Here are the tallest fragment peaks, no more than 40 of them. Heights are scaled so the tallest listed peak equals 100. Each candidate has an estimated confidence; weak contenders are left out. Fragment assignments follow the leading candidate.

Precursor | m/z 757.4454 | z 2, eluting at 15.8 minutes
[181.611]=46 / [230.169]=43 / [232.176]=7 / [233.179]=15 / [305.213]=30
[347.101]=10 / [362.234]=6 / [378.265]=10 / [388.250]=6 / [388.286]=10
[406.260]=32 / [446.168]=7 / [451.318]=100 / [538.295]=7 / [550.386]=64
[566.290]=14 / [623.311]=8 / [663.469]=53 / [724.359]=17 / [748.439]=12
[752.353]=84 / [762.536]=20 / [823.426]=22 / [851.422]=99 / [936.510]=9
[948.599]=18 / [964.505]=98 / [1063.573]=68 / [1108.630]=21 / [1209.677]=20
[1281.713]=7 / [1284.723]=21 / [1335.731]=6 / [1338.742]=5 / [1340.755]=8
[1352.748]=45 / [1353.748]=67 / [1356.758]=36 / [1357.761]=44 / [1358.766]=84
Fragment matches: y1 (451.318), y2 (550.386), y3 (663.469), y4 (762.536), y6 (948.599), y7 (1108.630), b1 (406.260), b2 (566.290), b3 (623.311), b4 (752.353), b5 (851.422), b6 (964.505), b7 (1063.573), a1 (378.265), a2 (538.295), a4 (724.359), a5 (823.426), a6 (936.510), parent-18^2 (748.439), int(C(+57.02)GE) (347.101), int(C(+57.02)GEV) (446.168), tag ion (305.213)
Possible sequences:
* (+304.21)-TC(+57.02)GEVIVK(+304.21) 99%
Molecular formula: C54[13C]14H118N12[15N]4O19S
Precursor error: -4.5 ppm
Matched intensity: 63%
Bonds covered: 7 of 7
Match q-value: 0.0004
Protein match: Zinc finger protein 281 (ZNF281, Q9Y2X9)
Location: 366-373
Measured neutral mass: 1512.876 Da
Order taken from the database: none

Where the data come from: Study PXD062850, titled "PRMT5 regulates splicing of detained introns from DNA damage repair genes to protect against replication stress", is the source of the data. Biological source: Homo sapiens. The sample: material: Merkel cell carcinoma cells. Proteolysis: trypsin. Setup: Orbitrap Eclipse, HCD.